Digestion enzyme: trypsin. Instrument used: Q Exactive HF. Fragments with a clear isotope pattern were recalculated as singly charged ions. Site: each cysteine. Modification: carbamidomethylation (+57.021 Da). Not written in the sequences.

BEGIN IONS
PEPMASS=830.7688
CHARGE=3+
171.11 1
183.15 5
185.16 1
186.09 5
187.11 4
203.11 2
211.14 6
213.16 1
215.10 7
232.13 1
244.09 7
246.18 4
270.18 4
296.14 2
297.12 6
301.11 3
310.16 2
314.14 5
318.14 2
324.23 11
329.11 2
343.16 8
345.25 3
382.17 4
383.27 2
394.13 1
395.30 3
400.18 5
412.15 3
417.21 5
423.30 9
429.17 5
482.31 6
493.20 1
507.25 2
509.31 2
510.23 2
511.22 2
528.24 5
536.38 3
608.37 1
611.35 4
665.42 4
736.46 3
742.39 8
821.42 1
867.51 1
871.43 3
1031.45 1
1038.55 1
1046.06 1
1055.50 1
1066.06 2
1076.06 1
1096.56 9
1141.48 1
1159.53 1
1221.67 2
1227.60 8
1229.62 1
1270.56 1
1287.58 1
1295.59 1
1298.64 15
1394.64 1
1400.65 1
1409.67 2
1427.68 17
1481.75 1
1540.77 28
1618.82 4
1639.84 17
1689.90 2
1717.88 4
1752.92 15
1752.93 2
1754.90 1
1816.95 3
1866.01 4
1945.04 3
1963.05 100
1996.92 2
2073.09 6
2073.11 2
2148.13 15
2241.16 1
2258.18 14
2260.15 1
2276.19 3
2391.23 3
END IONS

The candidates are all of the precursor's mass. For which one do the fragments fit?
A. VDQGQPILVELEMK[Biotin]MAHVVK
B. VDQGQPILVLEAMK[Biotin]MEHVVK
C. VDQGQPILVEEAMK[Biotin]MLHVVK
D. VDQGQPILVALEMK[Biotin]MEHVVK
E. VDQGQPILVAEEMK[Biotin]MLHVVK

Option B.

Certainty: 0.90
Peak annotations:
ion	m/z
y15	1963.05
y11	1540.77
y12	1639.84
y10	1427.68
y13	1752.92
y17	2148.13
y9	1298.64
y18-H2O	2258.18
int(PIL)	324.23
y7	1096.56
int(PILV)	423.30
y8	1227.60
b3	343.16
y6	742.39
int(DQ)	244.09
b2	215.10
y4	482.31
int(PI)	211.14
b4	400.18
b5	528.24
int(PI-CO)	183.15
int(DQGQ)	429.17
int(QGQ)	314.14
int(QG)	186.09
y14	1866.01
y5	611.35
a2	187.11
int(PILVLE)	665.42
b4-H2O	382.17
y2	246.18
y19	2391.23
int(DQG)	301.11
int(PILVL)	536.38
y3	345.25
y18	2276.19
y15-H2O	1945.04
b5-NH3	511.22
b5-H2O	510.23
y17-NH3++	1066.06
y16-H2O	2073.11
y10-H2O	1409.67
y16++	1046.06
int(LV)	213.16
int(LV-CO)	185.16